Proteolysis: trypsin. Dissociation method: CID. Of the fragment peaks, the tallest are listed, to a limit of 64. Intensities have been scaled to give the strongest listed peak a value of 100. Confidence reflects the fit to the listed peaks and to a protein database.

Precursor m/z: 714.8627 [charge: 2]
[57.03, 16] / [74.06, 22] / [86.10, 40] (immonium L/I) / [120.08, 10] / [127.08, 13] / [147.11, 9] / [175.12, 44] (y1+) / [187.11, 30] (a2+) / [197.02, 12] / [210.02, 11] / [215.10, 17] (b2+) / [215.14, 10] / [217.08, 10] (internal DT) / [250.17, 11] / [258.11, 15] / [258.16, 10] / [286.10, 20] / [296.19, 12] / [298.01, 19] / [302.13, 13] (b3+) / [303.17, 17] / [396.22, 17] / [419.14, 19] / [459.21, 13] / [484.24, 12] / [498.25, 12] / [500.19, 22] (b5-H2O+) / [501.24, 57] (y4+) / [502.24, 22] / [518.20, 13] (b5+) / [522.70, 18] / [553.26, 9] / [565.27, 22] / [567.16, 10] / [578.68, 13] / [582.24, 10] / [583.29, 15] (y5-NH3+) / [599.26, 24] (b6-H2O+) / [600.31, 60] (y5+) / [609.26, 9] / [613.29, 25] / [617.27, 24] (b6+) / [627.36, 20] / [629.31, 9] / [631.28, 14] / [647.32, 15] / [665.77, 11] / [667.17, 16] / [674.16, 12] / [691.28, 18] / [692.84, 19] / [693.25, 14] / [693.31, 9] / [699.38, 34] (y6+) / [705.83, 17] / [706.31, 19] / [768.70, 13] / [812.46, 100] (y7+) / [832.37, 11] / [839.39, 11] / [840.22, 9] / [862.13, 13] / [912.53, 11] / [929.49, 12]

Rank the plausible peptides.
DVSDTVIVVPNDR
Reliability: fairly high, 90%